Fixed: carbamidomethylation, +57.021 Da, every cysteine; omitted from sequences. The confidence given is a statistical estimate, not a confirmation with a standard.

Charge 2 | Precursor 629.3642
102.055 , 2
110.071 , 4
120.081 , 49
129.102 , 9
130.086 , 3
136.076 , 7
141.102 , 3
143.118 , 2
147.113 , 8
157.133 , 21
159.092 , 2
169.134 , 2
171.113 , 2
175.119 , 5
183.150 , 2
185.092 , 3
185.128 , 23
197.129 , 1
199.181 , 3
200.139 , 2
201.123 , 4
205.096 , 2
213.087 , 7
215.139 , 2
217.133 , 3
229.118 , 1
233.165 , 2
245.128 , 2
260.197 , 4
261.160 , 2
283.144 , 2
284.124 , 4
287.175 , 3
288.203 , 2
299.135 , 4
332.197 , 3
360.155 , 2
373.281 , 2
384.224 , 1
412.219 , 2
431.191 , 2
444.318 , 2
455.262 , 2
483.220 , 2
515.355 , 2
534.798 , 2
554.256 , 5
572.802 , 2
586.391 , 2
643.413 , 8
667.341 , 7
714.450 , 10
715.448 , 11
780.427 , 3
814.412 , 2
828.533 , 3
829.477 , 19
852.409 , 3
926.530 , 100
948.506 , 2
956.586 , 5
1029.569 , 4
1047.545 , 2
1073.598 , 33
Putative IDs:
  AIFPDAGAAALLK	99%
Mods: none | Theoretical neutral mass: 1256.7129 Da | Bonds covered: 11 of 12 | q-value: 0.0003 | Residues the ladder does not order: A1-I2
Annotation:
102.055 , 2 unassigned
110.071 , 4 unassigned
120.081 , 49 imm(F)
129.102 , 9 y1-H2O+
130.086 , 3 y1-NH3+
136.076 , 7 unassigned
141.102 , 3 unassigned
143.118 , 2 unassigned
147.113 , 8 y1+
157.133 , 21 a2+
159.092 , 2 unassigned
169.134 , 2 unassigned
171.113 , 2 unassigned
175.119 , 5 unassigned
183.150 , 2 unassigned
185.092 , 3 PD-CO internal
185.128 , 23 b2+
197.129 , 1 unassigned
199.181 , 3 unassigned
200.139 , 2 unassigned
201.123 , 4 unassigned
205.096 , 2 unassigned
213.087 , 7 PD internal
215.139 , 2 unassigned
217.133 , 3 FP-CO internal
229.118 , 1 unassigned
233.165 , 2 IF-CO internal
245.128 , 2 FP internal
260.197 , 4 y2+
261.160 , 2 IF internal
283.144 , 2 unassigned
284.124 , 4 PDA internal
287.175 , 3 unassigned
288.203 , 2 unassigned
299.135 , 4 unassigned
332.197 , 3 b3+
360.155 , 2 FPD internal
373.281 , 2 y3+
384.224 , 1 unassigned
412.219 , 2 unassigned
431.191 , 2 FPDA internal
444.318 , 2 y4+
455.262 , 2 unassigned
483.220 , 2 PDAGAA internal
515.355 , 2 y5+
534.798 , 2 unassigned
554.256 , 5 unassigned
572.802 , 2 unassigned
586.391 , 2 y6+
643.413 , 8 y7+
667.341 , 7 unassigned
714.450 , 10 y8+
715.448 , 11 unassigned
780.427 , 3 unassigned
814.412 , 2 b9+
828.533 , 3 unassigned
829.477 , 19 y9+
852.409 , 3 unassigned
926.530 , 100 y10+
948.506 , 2 unassigned
956.586 , 5 unassigned
1029.569 , 4 unassigned
1047.545 , 2 unassigned
1073.598 , 33 y11+

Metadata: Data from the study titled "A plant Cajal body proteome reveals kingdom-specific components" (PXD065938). The material is from Nicotiana benthamiana. The sample: material: leaf nuclear fractions and isolated Cajal bodies; extract: fluorescence-activated sorted nuclei and particles, crosslink reversed; method: label-free, Orbitrap Exploris 480, top20 HCD; pooled peak list. The digestion used trypsin. Charge deconvolution was applied to those fragments whose charge was readable.